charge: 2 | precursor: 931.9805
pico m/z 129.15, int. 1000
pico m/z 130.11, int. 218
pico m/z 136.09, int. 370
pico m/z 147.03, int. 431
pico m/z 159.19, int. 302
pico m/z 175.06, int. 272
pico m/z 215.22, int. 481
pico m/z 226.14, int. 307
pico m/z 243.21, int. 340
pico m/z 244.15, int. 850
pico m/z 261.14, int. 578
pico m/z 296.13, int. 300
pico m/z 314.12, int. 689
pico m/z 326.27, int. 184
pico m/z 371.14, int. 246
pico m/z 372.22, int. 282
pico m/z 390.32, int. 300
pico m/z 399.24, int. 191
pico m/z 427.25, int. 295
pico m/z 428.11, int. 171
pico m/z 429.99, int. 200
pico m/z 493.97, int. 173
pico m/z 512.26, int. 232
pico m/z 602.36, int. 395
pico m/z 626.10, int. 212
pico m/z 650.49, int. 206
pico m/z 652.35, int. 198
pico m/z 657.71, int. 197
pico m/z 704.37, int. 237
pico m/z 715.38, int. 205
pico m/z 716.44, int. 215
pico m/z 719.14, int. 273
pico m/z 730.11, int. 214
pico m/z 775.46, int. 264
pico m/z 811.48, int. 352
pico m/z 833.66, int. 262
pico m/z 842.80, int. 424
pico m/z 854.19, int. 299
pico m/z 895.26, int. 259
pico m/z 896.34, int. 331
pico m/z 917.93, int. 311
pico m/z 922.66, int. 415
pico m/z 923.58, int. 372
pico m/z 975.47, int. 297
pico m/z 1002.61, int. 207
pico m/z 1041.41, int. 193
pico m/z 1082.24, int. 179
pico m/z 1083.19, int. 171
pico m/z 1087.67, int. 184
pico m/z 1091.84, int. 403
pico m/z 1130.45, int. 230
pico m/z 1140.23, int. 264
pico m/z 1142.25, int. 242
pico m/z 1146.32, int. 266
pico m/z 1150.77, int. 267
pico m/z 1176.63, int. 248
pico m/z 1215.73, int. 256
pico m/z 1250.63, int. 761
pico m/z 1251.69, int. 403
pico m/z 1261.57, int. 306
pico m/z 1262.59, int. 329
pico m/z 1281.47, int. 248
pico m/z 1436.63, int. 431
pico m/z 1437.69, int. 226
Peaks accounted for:
* 147.03 = y1 +K
* 261.14 = y2 +N
* 390.32 = y3 +E
* 602.36 = y5 +LV
* 975.47 = y8 +DEE
* 1250.63 = y10 +FK
* 626.10 = y10 2+
* 1436.63 = y11 +W
* 719.14 = y11 2+
* 775.46 = y12 2+ +L
* 243.21 = b2 +EI
* 314.12 = b3 +A
* 427.25 = b4 +L
* 1261.57 = b10
* 129.15 = y1-H2O
* 244.15 = y2-NH3
* 372.22 = y3-H2O
* 296.13 = b3-H2O
* 215.22 = a2
* 399.24 = a4
* 922.66 = p-H2O 2+
* 159.19 = immonium W
* 1251.69 = y10 isotope
* 1437.69 = y11 isotope
Proposed peptides:
#1 EIALWFKDEELVENK, 99%
Theoretical neutral mass: 1861.9462 Da
Mass error: +0.1 ppm
Matched intensity: 50%
Cleavages seen: 9 of 14
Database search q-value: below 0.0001
Measured neutral mass: 1861.946 Da
Order not fixed by the main ion series: E1-I2, F6-K7, D8-E10, L11-V12

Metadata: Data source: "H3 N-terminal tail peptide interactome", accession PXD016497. Sample source (organism): Xenopus laevis. The peptides result from digestion with trypsin. Note that the data were acquired on Orbitrap Fusion with HCD fragmentation. Fragment m/z values are accurate only to about 0.5.